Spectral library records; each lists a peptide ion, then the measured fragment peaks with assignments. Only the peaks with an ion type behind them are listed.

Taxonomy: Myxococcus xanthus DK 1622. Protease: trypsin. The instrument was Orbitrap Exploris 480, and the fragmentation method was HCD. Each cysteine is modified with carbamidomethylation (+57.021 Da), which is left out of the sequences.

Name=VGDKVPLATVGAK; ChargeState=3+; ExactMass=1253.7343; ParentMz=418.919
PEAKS
275.172;51 [y(3)]
298.674;27 [b(6)^2]
301.151;16 [internal GDK]
343.199;7 [internal DKV]
372.226;9 [a(4)]
374.240;33 [y(4)]
378.735;13 [y(8)^2]
382.208;27 [b(4)-18]
400.219;70 [b(4)]
475.288;43 [y(5)]
481.278;13 [b(5)-18]
499.288;35 [b(5)]
546.325;76 [y(6)]
578.338;12 [y(12)^2]
596.340;17 [b(6)]
659.411;16 [y(7)]
709.424;14 [b(7)]
738.453;17 [y(8)-18]
756.462;100 [y(8)]
780.466;8 [b(8)]
855.536;13 [y(9)]
How sure: confident

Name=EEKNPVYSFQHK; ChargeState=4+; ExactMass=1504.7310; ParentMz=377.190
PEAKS
251.103;18 [internal YS]
266.162;15 [y(2)-18]
284.172;33 [y(2)]
323.671;25 [y(5)^2]
335.843;45 [y(8)^3]
369.175;29 [b(3)-18]
372.190;12 [internal EKN]
395.206;17 [y(3)-17]
396.689;11 [y(6)-17^2]
405.201;100 [y(6)^2]
483.221;58 [b(4)-18]
501.232;25 [b(4)]
542.274;16 [y(4)-17]
559.298;37 [y(4)]
560.287;56 [y(9)^2]
580.269;21 [b(5)-18]
646.331;84 [y(5)]
809.393;19 [y(6)]
How sure: confident

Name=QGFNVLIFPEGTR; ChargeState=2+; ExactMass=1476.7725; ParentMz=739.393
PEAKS
262.119;9 [internal FN]
316.125;6 [b(3)-17]
319.141;4 [internal GFN]
333.193;5 [y(3)]
418.208;6 [internal GFNV]
429.188;6 [b(4)-18]
430.173;21 [b(4)-17]
447.200;8 [b(4)]
518.272;6 [a(5)]
528.253;6 [b(5)-18]
529.240;52 [b(5)-17]
546.265;6 [b(5)]
559.284;45 [y(5)]
641.340;5 [b(6)-18]
642.326;14 [b(6)-17]
659.359;6 [b(6)]
706.352;80 [y(6)]
730.388;58 [parent-18^2]
755.410;3 [b(7)-17]
772.432;5 [b(7)]
819.435;72 [y(7)]
932.520;100 [y(8)]
1031.589;21 [y(9)]
1145.631;29 [y(10)]
1292.693;7 [y(11)]
How sure: confident

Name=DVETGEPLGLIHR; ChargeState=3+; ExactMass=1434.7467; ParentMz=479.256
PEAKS
270.110;6 [internal ETG-18]
288.119;13 [internal ETG]
312.179;19 [y(2)]
344.145;6 [b(3)]
403.256;82 [y(7)^2]
425.262;23 [y(3)]
458.771;9 [y(8)-18^2]
496.287;7 [y(9)^2]
538.347;8 [y(4)]
546.813;7 [y(10)^2]
595.367;66 [y(5)]
602.326;50 [y(11)-18^2]
611.334;6 [y(11)^2]
708.452;20 [y(6)]
805.505;100 [y(7)]
991.569;14 [y(9)]
How sure: confident